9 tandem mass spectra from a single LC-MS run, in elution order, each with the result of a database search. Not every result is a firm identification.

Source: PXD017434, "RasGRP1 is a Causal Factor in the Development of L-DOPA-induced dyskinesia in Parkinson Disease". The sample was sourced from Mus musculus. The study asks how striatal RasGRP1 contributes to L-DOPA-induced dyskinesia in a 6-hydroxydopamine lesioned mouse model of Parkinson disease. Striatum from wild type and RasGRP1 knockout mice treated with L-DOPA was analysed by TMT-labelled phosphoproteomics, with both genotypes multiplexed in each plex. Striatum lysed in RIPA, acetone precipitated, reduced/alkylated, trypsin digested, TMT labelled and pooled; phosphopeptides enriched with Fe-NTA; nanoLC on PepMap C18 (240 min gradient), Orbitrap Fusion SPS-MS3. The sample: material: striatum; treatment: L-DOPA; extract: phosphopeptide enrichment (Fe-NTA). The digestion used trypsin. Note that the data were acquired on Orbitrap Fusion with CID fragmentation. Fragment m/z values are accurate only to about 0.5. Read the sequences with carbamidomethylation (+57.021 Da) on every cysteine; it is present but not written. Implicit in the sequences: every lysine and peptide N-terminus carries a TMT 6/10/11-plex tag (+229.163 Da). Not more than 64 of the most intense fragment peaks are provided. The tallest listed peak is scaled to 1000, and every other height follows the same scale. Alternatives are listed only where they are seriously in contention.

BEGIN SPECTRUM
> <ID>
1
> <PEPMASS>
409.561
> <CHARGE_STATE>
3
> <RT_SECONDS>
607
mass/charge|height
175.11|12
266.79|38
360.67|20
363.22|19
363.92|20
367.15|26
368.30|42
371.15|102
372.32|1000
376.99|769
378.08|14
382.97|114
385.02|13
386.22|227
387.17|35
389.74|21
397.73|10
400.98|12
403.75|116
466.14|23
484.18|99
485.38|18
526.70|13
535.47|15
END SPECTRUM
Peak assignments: none made
Best hit: none found

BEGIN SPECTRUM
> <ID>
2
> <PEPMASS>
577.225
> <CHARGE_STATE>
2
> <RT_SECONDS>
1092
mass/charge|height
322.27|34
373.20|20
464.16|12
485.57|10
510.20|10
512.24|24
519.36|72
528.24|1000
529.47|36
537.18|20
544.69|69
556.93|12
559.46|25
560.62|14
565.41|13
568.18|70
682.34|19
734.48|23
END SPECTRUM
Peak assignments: none made
Best hit: no peptide assigned

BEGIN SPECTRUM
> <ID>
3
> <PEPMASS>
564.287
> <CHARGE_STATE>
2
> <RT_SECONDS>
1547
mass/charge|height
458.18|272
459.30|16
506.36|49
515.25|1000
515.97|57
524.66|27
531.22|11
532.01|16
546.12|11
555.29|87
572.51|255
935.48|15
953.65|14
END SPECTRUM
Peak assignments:
458.18  y4
572.51  b4-H3PO4
935.48  b7-H2O
515.25  prec-H3PO4++
555.29  prec-H2O++
459.30  y4 M+1
Best hit: TTAS(+79.97)PSVR (possible, 45%); else something unlisted (possible, 55%)

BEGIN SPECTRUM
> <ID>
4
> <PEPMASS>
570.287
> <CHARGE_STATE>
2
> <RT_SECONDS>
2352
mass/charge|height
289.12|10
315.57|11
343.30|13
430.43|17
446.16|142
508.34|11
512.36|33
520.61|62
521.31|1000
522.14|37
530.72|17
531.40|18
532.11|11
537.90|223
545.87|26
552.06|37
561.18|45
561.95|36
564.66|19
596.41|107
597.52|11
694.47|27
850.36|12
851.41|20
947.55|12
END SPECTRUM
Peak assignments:
446.16  y4
694.47  b4
596.41  b4-H3PO4
521.31  prec-H3PO4++
561.18  prec-H2O++
597.52  b4-H3PO4 M+1
Best hit: LSPS(+79.97)PSSR (unlikely, 35%); else something unlisted (likely, 65%)

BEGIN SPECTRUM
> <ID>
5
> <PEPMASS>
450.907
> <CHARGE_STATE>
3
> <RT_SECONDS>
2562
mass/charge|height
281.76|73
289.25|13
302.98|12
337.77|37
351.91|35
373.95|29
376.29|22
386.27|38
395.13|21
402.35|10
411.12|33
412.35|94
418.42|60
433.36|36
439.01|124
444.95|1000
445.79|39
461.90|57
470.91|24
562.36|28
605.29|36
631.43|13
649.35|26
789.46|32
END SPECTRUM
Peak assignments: none made
Best hit: unidentified

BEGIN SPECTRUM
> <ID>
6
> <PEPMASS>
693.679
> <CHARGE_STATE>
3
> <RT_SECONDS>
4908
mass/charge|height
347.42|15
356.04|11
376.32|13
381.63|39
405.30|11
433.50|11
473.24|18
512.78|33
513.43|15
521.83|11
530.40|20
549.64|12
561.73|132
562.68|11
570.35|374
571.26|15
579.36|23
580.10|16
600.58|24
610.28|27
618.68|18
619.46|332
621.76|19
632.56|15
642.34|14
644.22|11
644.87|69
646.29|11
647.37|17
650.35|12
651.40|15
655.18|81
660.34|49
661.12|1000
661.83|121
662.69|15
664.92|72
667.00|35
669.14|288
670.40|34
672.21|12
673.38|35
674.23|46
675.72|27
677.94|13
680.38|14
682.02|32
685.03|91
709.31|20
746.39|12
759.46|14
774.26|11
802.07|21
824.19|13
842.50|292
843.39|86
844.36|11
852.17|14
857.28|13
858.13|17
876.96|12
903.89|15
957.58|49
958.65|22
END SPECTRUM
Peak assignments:
842.50  y7
957.58  y8
561.73  b7++
619.46  b8++
644.87  y11-H3PO4++
685.03  y11-H2O++
381.63  b5-H3PO4++
512.78  b7-H3PO4++
570.35  b8-H3PO4++
661.12  prec-H3PO4+++
843.39  y7 M+1
958.65  y8 M+1
Best hit: LHGRS(+79.97)FDDPIVQTER (probable, 90%)
Modifications: phosphorylation on S5 | Source protein: Heat shock 70 kDa protein 4L (Hspa4l, P48722) | Position in protein: 70-84

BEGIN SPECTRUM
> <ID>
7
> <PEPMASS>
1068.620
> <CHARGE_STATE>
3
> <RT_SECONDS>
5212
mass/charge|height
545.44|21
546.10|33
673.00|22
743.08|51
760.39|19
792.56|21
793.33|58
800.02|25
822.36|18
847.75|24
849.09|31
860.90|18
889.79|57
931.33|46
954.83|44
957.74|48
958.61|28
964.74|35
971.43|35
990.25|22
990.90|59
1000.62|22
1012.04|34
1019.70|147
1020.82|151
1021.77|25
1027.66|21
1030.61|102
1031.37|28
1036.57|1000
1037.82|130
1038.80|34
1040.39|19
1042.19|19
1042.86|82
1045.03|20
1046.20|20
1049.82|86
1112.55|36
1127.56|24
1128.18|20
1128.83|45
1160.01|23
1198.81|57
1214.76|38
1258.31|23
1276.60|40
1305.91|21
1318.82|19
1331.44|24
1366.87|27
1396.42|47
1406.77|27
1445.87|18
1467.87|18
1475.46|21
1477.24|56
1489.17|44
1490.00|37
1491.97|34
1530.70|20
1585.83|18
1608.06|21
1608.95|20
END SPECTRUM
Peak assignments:
1030.61  y5
792.56  y8++
1019.70  y12++
545.44  b3
990.25  b12-H3PO4++
Best hit: SPMPKS(+79.97)PVEEVKPKPEAK (likely, 80%); else S(+79.97)PMPKSPVEEVKPKPEAK (unlikely, 10%)
Source protein: Neurofilament medium polypeptide (Nefm, P08553) | Position in protein: 605-622

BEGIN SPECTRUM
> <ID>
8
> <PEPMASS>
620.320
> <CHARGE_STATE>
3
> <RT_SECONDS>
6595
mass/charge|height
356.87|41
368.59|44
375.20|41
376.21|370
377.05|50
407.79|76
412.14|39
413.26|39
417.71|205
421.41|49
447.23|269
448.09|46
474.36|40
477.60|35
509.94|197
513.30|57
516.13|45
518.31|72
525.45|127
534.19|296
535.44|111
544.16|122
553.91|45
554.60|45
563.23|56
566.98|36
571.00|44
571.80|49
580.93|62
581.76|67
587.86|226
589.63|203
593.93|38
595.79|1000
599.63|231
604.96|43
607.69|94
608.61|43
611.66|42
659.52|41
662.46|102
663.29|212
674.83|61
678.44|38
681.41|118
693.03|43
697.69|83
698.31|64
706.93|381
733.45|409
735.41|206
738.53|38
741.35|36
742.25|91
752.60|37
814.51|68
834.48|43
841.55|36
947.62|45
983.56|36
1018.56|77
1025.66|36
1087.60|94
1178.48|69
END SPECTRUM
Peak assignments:
376.21  y1
447.23  y2
534.19  y3
681.41  y4
841.55  y5
735.41  b4
474.36  b6++
1018.56  b7
509.94  b7++
1178.48  b8
589.63  b8++
706.93  b10++
742.25  b11++
697.69  b10-H2O++
733.45  b11-H2O++
663.29  b9++ or y4-H2O
377.05  y1 M+1
448.09  y2 M+1
Best hit: YQVDPDACFSAK (confident, 98%)
Modifications: only the fixed ones | Source protein: Non-selective voltage-gated ion channel VDAC1 (Vdac1, Q60932) | Position in protein: 238-249

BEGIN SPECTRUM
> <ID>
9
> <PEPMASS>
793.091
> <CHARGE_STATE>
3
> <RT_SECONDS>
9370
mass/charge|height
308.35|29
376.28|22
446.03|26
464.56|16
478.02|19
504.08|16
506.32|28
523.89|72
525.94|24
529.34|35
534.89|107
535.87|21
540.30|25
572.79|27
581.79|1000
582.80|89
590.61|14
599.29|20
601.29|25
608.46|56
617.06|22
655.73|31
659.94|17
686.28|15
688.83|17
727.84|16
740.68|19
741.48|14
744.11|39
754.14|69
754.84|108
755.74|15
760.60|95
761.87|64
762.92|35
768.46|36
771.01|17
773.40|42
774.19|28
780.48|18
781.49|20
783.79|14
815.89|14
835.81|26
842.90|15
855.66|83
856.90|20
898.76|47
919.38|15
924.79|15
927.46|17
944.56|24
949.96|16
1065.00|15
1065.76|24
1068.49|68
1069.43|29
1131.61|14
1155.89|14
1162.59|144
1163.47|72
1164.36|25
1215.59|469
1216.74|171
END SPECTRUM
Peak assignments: none made
Best hit: no peptide assigned